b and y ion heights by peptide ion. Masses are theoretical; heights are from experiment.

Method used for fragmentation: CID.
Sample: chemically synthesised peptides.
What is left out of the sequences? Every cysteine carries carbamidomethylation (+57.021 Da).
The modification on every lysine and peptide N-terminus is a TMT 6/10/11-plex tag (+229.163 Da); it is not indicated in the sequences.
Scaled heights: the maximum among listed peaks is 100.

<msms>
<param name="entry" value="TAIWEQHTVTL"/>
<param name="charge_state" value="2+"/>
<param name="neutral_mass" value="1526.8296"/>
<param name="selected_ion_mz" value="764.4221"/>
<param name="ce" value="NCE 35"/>
<mzs>331.218 402.255 515.339 548.293 570.325 599.317 648.351 698.383 701.418 830.461 958.520 1013.505 1095.578</mzs>
<intensities>2 3 8 38 8 100 82 77 7 20 28 3 8</intensities>
<ann>"b1" "b2" "b3" "b7++" "y5" "y10++" "b9++" "y6" "b4" "b5" "b6" "y8" "b7"</ann>
</msms>

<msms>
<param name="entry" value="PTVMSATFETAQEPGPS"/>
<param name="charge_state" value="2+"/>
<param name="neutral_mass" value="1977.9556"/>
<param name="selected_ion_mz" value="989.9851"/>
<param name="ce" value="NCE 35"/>
<mzs>357.177 428.271 486.219 527.339 614.278 658.380 685.315 745.412 786.363 816.449 915.405 917.496 1062.474 1064.565 1163.521 1193.607 1294.655 1321.591 1365.692 1452.631 1493.751 1622.793 1776.868</mzs>
<intensities>45 1 18 2 4 2 3 2 11 5 7 5 3 6 3 13 6 2 9 1 16 100 3</intensities>
<ann>"y4" "b2" "y5" "b3" "y6" "b4" "y7" "b5" "y8" "b6" "y9" "b7" "y10" "b8" "y11" "b9" "b10" "y13" "b11" "y14" "b12" "b13" "b15"</ann>
</msms>

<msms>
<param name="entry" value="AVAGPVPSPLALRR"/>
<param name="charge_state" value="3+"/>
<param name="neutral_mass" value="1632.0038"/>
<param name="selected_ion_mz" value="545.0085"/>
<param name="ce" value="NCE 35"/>
<mzs>175.119 301.207 331.220 363.243 400.276 406.759 444.304 455.285 471.313 504.819 515.341 528.334 553.346 581.856 617.375 625.387 628.425 666.909 724.456 725.478 729.953 812.510 908.540 909.563</mzs>
<intensities>9 8 1 24 11 3 3 100 10 1 7 61 2 9 16 3 3 20 68 39 31 5 6 19</intensities>
<ann>"y1" "b1" "y2" "y6++" "b2" "y7++" "y3" "y8++" "b3" "y9++" "y4" "b4" "y10++" "y11++" "y12++" "b5" "y5" "y13++" "b6" "y6" "b13++" "y7" "b8" "y8"</ann>
</msms>